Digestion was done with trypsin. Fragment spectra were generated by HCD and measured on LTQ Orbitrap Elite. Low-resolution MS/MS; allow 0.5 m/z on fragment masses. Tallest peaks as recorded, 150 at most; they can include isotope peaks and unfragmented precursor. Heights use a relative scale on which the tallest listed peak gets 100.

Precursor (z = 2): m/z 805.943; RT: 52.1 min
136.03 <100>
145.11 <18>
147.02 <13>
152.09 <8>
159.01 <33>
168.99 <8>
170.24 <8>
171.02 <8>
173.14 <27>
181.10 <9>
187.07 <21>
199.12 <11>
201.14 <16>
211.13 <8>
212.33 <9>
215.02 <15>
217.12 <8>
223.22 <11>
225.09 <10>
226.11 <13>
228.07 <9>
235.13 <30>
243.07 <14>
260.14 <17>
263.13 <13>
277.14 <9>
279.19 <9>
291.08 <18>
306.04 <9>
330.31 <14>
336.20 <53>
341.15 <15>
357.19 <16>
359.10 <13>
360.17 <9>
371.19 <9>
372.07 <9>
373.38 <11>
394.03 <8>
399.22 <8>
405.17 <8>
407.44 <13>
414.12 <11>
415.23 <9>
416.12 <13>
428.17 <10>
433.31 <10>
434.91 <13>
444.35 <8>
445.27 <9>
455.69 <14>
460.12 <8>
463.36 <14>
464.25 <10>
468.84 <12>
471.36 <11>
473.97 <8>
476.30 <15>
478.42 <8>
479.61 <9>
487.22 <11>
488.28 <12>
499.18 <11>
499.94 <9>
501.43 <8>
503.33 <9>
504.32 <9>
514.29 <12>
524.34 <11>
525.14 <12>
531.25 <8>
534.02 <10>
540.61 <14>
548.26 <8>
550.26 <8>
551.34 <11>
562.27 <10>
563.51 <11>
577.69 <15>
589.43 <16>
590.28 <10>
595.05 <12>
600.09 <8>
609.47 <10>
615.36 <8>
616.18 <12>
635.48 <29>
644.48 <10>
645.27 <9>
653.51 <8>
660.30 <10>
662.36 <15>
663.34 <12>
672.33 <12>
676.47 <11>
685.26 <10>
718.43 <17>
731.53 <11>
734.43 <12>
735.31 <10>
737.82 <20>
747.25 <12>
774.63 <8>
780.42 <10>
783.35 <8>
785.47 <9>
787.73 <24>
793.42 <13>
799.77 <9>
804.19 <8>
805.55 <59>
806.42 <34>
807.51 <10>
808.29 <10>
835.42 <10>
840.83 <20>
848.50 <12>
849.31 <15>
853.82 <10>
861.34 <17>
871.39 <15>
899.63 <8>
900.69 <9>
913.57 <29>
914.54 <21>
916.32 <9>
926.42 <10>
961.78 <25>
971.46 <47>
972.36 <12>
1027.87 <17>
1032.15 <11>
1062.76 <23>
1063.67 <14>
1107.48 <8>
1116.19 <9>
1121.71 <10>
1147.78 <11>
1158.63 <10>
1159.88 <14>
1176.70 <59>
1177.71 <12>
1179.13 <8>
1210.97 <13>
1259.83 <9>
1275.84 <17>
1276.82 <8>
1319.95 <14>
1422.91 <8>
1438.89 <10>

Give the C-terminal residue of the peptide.
K, lysine.

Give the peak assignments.
y3 +ILK	373.38
y4 +D	488.28
y5 +F	635.48
y6 +V	734.43
y7 +N	848.50
y9 +TL	1062.76
y10 +N	1176.70
y11 +V	1275.84
y12 +Y	1438.89
b2 +TA	173.14
b3 +Y	336.20
y4-NH3	471.36
b5-H2O	531.25
a2	145.11
imm(Y)	136.03
y9 isotope	1063.67
y10 isotope	1177.71
y11 isotope	1276.82

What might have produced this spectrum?
1. TAYVNTLNVFDILK | 99%

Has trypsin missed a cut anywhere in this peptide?
No site was missed.